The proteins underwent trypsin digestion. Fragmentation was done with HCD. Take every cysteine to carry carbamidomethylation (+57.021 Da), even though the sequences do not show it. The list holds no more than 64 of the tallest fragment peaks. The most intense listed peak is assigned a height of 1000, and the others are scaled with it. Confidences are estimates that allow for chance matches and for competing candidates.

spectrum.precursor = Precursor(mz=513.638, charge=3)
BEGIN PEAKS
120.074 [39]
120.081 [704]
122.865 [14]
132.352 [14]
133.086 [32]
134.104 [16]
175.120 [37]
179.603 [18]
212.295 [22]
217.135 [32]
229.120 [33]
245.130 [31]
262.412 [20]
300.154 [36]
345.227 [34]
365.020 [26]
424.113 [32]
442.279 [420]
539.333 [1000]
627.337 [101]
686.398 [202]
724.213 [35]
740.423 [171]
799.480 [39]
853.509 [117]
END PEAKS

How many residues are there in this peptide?
The peptide has 14 residues.

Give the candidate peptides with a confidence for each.
#1 LGEVVELLFPPVAR: 99%

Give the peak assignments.
539.333 y5, 120.081 Imm-F, 442.279 y4, 686.398 y6, 740.423 b7, 853.509 b8, 627.337 b6, 799.480 y7, 175.120 y1, 300.154 b3, 345.227 y3, 229.120 internal-EV, 217.135 internal-FP-CO, 245.130 internal-FP

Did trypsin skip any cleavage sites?
None.

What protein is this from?
Phosphatidate phosphatase LPIN3 (LPIN3, Q9BQK8), residues 808 to 821.